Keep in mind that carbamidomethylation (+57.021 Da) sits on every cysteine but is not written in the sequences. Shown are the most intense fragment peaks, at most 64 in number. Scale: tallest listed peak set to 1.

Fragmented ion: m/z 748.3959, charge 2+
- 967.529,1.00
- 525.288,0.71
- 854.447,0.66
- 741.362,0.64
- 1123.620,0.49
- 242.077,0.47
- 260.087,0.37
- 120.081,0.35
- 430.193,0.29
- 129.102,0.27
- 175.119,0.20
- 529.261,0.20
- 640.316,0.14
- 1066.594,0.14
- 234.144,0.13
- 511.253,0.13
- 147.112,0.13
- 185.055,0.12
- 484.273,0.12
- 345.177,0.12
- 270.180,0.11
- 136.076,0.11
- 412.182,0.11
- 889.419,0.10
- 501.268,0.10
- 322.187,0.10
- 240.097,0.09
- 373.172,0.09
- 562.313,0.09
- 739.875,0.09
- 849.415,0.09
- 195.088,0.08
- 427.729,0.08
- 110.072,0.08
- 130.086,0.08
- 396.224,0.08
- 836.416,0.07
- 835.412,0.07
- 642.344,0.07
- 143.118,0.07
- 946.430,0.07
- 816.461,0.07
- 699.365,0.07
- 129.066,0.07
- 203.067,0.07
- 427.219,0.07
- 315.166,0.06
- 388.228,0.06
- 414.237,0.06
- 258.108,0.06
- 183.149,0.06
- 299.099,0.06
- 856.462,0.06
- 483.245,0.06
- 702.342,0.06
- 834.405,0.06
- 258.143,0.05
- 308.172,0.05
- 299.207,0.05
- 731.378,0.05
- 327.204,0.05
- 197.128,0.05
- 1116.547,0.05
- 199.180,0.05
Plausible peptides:
1. DSGLGVLITDHNVR [99%]
Modified residues: none
Molecular formula: C63H106N20O22
Precursor neutral mass: 1494.777 Da
Order taken from the database: D1-S2, N12-V13
Labelled peaks: 110.07 (immonium H); 175.12 (y1); 185.06 (b2-H2O); 203.07 (b2); 242.08 (b3-H2O); 258.14 (internal SGL); 260.09 (b3); 270.18 (internal LGV); 315.17 (internal SGLG); 327.20 (internal GLGV); 345.18 (a4); 373.17 (b4); 388.23 (y3); 412.18 (b5-H2O); 427.73 (y7++); 430.19 (b5); 484.27 (y8++); 501.27 (a6); 511.25 (b6-H2O); 525.29 (y4); 529.26 (b6); 562.31 (y10++); 640.32 (y5); 642.34 (b7); 741.36 (y6); 854.45 (y7); 967.53 (y8); 1066.59 (y9); 1123.62 (y10)

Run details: Protein digestion was performed with trypsin. Fragmentation was carried out by HCD, with Q Exactive as the instrument.